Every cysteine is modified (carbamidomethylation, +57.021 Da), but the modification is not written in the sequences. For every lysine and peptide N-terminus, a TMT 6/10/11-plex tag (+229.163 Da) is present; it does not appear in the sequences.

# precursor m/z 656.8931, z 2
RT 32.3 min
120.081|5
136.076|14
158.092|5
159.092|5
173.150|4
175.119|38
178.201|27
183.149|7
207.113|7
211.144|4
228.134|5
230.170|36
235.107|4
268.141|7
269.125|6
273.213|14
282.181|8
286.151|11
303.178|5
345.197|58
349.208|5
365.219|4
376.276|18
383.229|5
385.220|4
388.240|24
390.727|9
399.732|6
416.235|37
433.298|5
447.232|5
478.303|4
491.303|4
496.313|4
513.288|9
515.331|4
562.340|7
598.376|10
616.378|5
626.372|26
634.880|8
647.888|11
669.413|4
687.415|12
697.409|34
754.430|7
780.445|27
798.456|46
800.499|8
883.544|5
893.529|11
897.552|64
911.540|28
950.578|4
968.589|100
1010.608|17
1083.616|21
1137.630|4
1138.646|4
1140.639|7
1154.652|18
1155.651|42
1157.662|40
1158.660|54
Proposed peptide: DAPIATLVQR [99%]
Mods: only the fixed ones | Calculated mass: 1311.7713 Da | Matched intensity: 65% | Protein match: Required for excision 1-B domain-containing protein (Rex1bd, Q9CYZ6) | Position in protein: 26-35 | Observed mass: 1311.772 Da | Residues whose order the peaks leave open: none
Annotation: 175.12 [y1], 303.18 [y2], 515.33 [y4], 616.38 [y5], 687.42 [y6], 800.50 [y7], 897.55 [y8], 968.59 [y9], 345.20 [b1], 416.24 [b2], 513.29 [b3], 626.37 [b4], 697.41 [b5], 798.46 [b6], 911.54 [b7], 1010.61 [b8], 158.09 [y1-17], 286.15 [y2-17], 385.22 [y3-17], 950.58 [y9-18], 780.45 [b6-18], 893.53 [b7-18], 388.24 [a2], 598.38 [a4], 669.41 [a5], 883.54 [a7], 647.89 [prec-18^2], 183.15 [internal PI-28], 211.14 [internal PI], 228.13 [internal VQ], 282.18 [internal API], 383.23 [internal PIAT], 496.31 [internal PIATL], 230.17 [tag ion]

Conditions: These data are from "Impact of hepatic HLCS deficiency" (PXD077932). The sample derives from Mus musculus. Recorded for this sample: run type: fraction series; material: liver; genotype: Hlcs floxed; time: 24 h fasted; tmt mix: eGFP-injected control and iCre-injected Hlcs liver knockout; fraction: 1. Enzyme: trypsin. How were the spectra acquired? On Orbitrap Fusion Lumos, using HCD.